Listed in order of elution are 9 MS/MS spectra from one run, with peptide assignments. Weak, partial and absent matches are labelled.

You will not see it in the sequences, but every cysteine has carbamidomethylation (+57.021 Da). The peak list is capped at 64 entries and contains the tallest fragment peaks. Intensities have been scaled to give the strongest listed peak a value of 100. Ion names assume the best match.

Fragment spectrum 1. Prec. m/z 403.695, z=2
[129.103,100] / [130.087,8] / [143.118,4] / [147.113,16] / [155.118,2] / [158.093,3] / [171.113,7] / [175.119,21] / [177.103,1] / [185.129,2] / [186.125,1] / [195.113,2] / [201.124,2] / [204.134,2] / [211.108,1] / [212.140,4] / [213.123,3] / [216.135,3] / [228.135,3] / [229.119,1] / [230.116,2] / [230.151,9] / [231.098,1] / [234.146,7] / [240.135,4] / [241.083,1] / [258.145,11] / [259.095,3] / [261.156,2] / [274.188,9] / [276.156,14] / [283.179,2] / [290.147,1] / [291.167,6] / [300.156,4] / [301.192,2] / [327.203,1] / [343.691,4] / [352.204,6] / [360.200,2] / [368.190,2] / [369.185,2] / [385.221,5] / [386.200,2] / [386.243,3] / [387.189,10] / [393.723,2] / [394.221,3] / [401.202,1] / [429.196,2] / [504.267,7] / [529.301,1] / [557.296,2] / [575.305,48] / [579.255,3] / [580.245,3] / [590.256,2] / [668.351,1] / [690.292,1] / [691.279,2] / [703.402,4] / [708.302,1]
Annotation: no ion series assigned
Match: not identified

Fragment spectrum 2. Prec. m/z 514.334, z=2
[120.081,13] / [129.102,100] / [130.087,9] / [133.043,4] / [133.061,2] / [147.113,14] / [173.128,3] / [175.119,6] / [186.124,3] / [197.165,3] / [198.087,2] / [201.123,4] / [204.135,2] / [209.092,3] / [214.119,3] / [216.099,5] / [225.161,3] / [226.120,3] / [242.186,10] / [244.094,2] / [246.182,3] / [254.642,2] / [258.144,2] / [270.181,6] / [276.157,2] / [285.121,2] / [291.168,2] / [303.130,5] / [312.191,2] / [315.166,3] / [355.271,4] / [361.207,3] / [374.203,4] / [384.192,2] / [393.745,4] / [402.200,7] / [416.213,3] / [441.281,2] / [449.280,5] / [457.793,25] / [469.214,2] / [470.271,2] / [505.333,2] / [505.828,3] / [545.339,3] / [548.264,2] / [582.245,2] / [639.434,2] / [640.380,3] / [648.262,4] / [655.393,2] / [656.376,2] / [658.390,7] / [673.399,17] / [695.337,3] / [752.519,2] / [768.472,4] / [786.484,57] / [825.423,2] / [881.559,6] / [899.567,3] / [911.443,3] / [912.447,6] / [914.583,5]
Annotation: 147.113 [y1] | 276.157 [y2] | 545.339 [y4] | 673.399 [y5] | 786.484 [y6] | 393.745 [y6²⁺] | 914.583 [y7] | 457.793 [y7²⁺] | 242.186 [b2] | 355.271 [b3] | 639.434 [b5] | 752.519 [b6] | 881.559 [b7] | 441.281 [b7²⁺] | 129.102 [y1-H2O] | 130.087 [y1-NH3] | 258.144 [y2-H2O] | 655.393 [y5-H2O] | 656.376 [y5-NH3] | 768.472 [y6-H2O] | 449.280 [y7-NH3²⁺] | 225.161 [b2-NH3] | 505.333 [p-H2O²⁺] | 505.828 [p-NH3²⁺]
Match: LKIQRLEK
Confidence: 0.95
Other possibilities: none in contention
Calculated mass: 1026.6550 Da
Explained intensity: 67%
Protein match: Fibrinogen beta chain (fgb, A0A8C4DSN1)

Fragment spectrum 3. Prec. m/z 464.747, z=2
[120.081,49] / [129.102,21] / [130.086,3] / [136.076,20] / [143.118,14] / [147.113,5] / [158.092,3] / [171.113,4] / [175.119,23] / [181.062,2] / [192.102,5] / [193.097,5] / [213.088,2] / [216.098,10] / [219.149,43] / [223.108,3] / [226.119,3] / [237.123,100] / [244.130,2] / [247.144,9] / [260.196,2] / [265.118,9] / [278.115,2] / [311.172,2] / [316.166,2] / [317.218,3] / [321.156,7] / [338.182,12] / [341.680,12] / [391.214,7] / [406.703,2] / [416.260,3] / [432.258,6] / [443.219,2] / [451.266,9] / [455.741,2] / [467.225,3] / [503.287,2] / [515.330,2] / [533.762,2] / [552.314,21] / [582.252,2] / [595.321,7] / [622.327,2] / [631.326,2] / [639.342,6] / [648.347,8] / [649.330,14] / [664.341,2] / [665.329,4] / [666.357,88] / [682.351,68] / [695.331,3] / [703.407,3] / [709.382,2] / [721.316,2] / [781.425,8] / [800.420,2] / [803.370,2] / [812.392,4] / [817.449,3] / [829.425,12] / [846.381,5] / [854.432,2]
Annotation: no ion series assigned
Match: unidentified

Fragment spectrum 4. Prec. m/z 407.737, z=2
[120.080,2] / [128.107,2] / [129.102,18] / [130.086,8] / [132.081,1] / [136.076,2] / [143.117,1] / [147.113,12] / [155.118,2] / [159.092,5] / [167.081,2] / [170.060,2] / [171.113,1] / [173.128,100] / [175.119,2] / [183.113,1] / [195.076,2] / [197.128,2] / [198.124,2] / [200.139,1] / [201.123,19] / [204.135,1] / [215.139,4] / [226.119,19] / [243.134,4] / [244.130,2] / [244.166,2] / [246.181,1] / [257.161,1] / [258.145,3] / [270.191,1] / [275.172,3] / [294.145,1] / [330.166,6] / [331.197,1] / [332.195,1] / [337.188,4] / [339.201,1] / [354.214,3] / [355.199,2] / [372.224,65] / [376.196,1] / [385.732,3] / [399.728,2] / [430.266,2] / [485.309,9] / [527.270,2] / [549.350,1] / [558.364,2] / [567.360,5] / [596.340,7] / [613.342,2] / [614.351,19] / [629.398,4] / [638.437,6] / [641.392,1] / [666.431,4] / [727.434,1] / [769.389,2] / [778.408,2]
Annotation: 147.113 [y1] | 275.172 [y2] | 372.224 [y3] | 485.309 [y4] | 614.351 [y5] | 727.434 [y6] | 201.123 [b2] | 330.166 [b3] | 129.102 [y1-H2O] | 130.086 [y1-NH3] | 257.161 [y2-H2O] | 258.145 [y2-NH3] | 354.214 [y3-H2O] | 355.199 [y3-NH3] | 596.340 [y5-H2O] | 183.113 [b2-H2O] | 173.128 [a2] | 198.124 [internal-PQ-CO] | 215.139 [internal-LE-CO] | 226.119 [internal-PQ] | 243.134 [internal-LE] | 339.201 [internal-IPQ]
Match: SLEIPQK
Confidence: 0.95
Other possibilities: none in contention
Calculated mass: 813.4596 Da
Explained intensity: 79%

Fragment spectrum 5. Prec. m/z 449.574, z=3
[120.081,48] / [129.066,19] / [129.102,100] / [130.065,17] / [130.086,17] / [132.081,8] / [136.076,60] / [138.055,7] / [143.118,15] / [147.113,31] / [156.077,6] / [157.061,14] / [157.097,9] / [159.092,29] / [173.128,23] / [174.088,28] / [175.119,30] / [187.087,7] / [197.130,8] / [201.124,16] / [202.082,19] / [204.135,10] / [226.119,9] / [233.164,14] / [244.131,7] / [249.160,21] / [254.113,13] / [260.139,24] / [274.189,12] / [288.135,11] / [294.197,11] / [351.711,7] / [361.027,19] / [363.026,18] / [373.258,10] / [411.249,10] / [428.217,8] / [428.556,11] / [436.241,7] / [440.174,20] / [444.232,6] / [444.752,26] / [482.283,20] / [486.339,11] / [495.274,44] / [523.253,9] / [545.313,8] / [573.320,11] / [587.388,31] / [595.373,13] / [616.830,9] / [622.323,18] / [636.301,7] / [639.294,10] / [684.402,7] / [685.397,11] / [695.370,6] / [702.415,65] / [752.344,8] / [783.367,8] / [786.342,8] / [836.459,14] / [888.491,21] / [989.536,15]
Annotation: no ion series assigned
Match: not identified

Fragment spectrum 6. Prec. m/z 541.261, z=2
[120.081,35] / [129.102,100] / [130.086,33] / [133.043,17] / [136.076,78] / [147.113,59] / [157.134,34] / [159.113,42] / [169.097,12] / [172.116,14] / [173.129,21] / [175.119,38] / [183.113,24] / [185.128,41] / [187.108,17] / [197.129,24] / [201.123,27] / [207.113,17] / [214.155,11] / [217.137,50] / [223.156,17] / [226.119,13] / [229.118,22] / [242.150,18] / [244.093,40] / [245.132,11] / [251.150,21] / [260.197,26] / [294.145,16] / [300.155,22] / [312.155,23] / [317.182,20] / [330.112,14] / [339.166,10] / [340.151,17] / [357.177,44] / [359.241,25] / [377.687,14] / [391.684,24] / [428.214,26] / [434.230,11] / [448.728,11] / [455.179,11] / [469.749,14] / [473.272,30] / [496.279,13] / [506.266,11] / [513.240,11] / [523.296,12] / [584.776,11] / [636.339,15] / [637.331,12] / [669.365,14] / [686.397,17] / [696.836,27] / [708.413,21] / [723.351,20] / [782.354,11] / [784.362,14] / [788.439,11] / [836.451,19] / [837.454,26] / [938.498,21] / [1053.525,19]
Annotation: no ion series assigned
Match: no reliable match

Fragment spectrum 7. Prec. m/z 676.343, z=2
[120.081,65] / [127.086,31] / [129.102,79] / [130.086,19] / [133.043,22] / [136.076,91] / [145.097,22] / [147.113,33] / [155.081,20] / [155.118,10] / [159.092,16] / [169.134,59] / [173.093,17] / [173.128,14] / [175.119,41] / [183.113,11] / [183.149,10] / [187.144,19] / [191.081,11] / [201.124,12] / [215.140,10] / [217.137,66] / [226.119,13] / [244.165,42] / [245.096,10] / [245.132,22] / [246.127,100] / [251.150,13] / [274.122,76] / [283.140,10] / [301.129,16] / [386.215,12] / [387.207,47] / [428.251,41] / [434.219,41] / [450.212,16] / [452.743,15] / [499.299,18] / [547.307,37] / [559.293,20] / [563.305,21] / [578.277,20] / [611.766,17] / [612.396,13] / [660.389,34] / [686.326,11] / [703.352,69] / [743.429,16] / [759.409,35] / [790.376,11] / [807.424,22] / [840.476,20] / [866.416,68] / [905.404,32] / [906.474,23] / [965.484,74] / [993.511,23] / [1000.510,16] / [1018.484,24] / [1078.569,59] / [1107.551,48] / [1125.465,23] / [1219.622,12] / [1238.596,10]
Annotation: 147.113 [y1] | 244.165 [y2] | 428.251 [y4] | 559.293 [y5] | 759.409 [y7] | 906.474 [y8] | 993.511 [y9] | 1107.551 [y10] | 1238.596 [y11] | 245.132 [b2] | 129.102 [y1-H2O] | 130.086 [y1-NH3] | 217.137 [a2] | 120.081 [Imm-F]
Match: IMNSFSIMPSPK
Confidence: 0.99
Other possibilities: none in contention
Calculated mass: 1350.6676 Da
Explained intensity: 27%
Protein match: Tubulin beta chain (TUB, E6ZF69)
Apparently also in the isolation window: GPQYYHYESPM(+15.99)ILAMGR/3 at m/z 676.98, with 155.081 [b2] | 175.119 [y1] | 283.140 [b3] | 434.219 [y4] | 547.307 [y5] | 660.389 [y6] | 807.424 [y7] | 1125.465 [b9]

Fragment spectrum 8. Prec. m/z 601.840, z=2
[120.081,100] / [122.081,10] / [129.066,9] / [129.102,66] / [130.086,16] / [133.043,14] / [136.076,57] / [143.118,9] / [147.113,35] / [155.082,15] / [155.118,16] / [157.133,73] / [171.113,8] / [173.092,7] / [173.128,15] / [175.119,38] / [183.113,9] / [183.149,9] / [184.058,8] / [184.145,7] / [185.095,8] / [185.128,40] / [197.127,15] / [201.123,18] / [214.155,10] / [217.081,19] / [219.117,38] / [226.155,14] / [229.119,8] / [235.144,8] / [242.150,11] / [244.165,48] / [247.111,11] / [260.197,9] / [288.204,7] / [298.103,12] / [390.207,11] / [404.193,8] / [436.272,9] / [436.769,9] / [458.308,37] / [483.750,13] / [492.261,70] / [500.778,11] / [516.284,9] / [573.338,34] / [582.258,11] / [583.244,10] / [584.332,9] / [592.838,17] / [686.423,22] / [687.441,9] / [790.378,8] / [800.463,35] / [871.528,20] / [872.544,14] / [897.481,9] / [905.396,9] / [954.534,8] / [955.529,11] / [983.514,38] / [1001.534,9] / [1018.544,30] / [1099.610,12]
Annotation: no ion series assigned
Match: unknown

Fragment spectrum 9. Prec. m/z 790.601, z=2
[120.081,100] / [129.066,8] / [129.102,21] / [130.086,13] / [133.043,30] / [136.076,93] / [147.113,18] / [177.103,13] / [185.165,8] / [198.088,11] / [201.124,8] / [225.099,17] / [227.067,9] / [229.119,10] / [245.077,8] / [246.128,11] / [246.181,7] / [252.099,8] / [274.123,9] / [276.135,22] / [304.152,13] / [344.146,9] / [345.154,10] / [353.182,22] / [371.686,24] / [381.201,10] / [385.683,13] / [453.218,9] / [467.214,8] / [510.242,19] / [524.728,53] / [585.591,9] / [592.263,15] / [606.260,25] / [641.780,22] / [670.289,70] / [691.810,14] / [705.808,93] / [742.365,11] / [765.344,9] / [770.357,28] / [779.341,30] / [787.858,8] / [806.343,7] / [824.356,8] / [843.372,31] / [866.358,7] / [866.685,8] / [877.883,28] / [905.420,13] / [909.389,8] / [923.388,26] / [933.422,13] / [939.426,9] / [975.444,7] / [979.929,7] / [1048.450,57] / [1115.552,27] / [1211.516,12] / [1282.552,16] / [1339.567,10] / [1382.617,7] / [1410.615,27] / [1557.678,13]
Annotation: no ion series assigned
Match: unknown

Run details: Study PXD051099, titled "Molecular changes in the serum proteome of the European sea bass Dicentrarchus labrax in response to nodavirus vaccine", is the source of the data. Species: Dicentrarchus labrax. Conditions of this sample: material: blood serum. The proteins had been digested by trypsin. Which instrument? Orbitrap Exploris 480.